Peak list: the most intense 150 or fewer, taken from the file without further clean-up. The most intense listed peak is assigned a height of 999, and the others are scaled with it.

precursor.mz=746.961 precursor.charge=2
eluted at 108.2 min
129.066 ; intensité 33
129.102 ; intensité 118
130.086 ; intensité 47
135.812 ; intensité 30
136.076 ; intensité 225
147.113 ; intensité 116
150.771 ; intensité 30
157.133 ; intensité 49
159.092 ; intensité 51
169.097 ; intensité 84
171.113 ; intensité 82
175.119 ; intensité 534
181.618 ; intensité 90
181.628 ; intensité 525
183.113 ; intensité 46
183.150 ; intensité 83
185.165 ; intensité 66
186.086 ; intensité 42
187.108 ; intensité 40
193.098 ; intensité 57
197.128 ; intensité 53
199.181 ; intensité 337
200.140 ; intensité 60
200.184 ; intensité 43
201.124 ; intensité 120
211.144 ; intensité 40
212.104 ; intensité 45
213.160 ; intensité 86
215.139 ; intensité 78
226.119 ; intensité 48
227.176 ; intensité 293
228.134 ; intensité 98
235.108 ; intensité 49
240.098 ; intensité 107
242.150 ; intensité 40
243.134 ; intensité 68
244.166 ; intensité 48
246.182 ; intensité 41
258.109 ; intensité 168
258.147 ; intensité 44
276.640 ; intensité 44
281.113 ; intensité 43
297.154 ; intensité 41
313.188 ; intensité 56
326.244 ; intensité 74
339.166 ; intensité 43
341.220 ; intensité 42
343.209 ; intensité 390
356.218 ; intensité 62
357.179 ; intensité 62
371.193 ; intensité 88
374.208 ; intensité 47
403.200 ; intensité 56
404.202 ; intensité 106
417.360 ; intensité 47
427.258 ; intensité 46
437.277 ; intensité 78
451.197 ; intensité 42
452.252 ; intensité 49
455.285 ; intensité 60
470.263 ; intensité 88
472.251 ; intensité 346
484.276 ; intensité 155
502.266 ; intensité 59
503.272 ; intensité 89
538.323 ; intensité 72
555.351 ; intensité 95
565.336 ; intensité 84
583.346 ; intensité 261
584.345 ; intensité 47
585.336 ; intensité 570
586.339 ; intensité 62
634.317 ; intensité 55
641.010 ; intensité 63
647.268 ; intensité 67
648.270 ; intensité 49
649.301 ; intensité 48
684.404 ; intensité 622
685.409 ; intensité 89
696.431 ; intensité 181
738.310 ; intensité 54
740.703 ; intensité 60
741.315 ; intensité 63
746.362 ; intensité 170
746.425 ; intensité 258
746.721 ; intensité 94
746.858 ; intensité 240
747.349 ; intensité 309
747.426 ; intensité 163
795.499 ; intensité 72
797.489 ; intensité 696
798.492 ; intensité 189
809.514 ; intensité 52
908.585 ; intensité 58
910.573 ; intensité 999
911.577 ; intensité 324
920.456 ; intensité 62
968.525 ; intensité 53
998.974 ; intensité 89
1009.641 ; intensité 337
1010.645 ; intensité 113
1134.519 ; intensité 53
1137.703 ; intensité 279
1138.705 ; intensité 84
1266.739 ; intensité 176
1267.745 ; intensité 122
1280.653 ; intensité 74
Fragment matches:
175.119 y1 +R
343.209 y3 +PA
472.251 y4 +E
585.336 y5 +L
684.404 y6 +V
797.489 y7 +L
910.573 y8 +L
1009.641 y9 +V
1137.703 y10 +Q
1266.739 y11 +E
227.176 b2 +LL
356.218 b3 +E
484.276 b4 +Q
583.346 b5 +V
696.431 b6 +L
809.514 b7 +L
908.585 b8 +V
565.336 b5-H2O
199.181 a2
555.351 a5
169.097 PA internal
185.165 VL-CO internal
200.140 QV-CO internal
213.160 VL internal
215.139 LE-CO internal
228.134 QV internal
240.098 EQ-H2O internal
243.134 LE internal
258.109 EQ internal
326.244 VLL internal
339.166 EQV-H2O internal
341.220 QVL internal
357.179 EQV internal
371.193 LEQ internal
455.285 LVLE internal
470.263 LEQV internal
200.184 a2 iso1
584.345 b5 iso1
586.339 y5 iso1
685.409 y6 iso1
798.492 y7 iso1
911.577 y8 iso1
1010.645 y9 iso1
1138.705 y10 iso1
1267.745 y11 iso1
Rank 1: LLEQVLLVLEPAR (prob. 0.99)
PTMs: none
Elemental formula: C69H121N17O19
Monoisotopic mass: 1491.9025 Da
Cleavages seen: 10 of 12
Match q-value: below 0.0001

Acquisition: Organism(s): Cricetulus griseus. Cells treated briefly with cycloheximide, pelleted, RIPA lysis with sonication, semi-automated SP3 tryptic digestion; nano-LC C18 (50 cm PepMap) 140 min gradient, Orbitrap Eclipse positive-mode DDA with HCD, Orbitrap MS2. Sample details: strain: CHO-K1GS (non-antibody producing); material: cell pellet; medium: CD FortiCHO with 4 mM L-glutamine; treatment: cycloheximide before harvest; dose: 100 µg/ml for 5 min; time: 96 h (exponential phase). Enzyme used for proteolysis: trypsin. Tandem mass spectra were obtained on Orbitrap Eclipse by means of HCD fragmentation.